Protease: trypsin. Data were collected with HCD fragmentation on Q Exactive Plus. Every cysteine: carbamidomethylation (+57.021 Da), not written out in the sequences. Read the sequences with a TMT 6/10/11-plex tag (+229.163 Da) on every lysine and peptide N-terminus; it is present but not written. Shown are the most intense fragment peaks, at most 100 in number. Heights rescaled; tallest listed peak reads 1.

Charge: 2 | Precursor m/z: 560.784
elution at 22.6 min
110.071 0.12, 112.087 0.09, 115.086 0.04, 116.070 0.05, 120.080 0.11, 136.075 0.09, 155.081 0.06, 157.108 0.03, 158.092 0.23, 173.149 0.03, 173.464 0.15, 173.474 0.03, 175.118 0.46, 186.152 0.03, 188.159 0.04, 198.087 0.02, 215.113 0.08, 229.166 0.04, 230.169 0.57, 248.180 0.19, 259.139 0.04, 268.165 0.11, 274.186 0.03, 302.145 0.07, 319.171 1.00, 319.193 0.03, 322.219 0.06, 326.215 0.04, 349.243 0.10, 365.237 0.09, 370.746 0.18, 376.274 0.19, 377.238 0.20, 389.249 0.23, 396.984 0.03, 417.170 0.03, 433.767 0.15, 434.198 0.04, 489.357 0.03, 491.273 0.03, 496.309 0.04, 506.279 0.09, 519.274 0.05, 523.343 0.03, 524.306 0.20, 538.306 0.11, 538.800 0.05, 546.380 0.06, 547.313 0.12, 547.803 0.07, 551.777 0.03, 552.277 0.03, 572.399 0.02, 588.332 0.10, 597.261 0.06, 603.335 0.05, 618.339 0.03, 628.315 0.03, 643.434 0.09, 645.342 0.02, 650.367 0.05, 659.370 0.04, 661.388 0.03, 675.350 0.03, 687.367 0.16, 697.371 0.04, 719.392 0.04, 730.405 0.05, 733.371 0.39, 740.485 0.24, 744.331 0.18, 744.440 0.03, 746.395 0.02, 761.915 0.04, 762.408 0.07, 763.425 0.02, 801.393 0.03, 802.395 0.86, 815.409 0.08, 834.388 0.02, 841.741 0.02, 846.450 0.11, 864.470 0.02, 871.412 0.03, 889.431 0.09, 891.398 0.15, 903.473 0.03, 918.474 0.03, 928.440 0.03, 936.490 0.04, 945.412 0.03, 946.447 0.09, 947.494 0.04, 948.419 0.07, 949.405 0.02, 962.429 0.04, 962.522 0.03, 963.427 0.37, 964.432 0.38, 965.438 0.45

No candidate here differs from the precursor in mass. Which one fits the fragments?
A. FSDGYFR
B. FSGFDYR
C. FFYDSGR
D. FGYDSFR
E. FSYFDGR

C - FFYDSGR.

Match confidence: 99%
Identified fragments:
* 112.087 = imm R-NH3
* 120.080 = imm F
* 136.075 = imm Y
* 157.108 = y1-H2O
* 158.092 = y1-NH3
* 175.118 = y1
* 215.113 = y2-NH3
* 230.169 = whole tag
* 302.145 = y3-NH3
* 319.171 = y3
* 349.243 = a1
* 377.238 = b1
* 417.170 = y4-NH3
* 434.198 = y4
* 496.309 = a2
* 524.306 = b2
* 551.777 = precursor-H2O++
* 552.277 = precursor-H2O++ isotope
* 597.261 = y5
* 659.370 = a3
* 687.367 = b3
* 744.331 = y6
* 802.395 = b4
* 871.412 = b5-H2O
* 889.431 = b5
* 928.440 = b6-H2O
* 946.447 = b6